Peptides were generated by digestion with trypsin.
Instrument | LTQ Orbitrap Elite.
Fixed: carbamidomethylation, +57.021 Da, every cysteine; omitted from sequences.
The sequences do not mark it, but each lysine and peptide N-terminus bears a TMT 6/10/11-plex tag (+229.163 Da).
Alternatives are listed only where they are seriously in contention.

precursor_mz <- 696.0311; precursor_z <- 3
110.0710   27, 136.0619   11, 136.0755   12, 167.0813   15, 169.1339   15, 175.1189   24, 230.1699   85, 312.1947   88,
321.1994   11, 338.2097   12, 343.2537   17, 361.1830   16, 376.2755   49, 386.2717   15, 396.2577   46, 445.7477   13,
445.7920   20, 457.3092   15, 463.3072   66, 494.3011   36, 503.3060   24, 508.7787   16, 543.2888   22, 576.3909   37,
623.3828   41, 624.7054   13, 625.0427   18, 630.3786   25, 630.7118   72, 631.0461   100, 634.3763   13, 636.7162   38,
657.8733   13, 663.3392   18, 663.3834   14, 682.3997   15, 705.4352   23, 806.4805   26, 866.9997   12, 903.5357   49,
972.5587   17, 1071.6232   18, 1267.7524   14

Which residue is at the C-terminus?
Lysine, i.e. K.

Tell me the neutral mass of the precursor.
A neutral mass of 2085.071 Da follows from (m/z − 1.00728) × 3.

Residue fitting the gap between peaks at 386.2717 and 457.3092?
Difference 71.0375, in line with alanine (A) (residue mass 71.0371).

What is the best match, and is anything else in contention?
RAPS[Phospho]PVVS[Phospho]PTELSK
Confidence: 99%

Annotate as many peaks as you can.
  376.2755 y1
  463.3072 y2
  576.3909 y3
  705.4352 y4
  806.4805 y5
  903.5357 y6
  386.2717 b1
  457.3092 b2
  361.1830 b4++
  508.7787 b7++
  972.5587 y7-H3PO4
  1071.6232 y8-H3PO4
  1267.7524 y10-H3PO4
  634.3763 y10-H3PO4++
  623.3828 b4-H3PO4
  312.1947 b4-H3PO4++
  543.2888 b8-H3PO4++
  230.1699 whole tag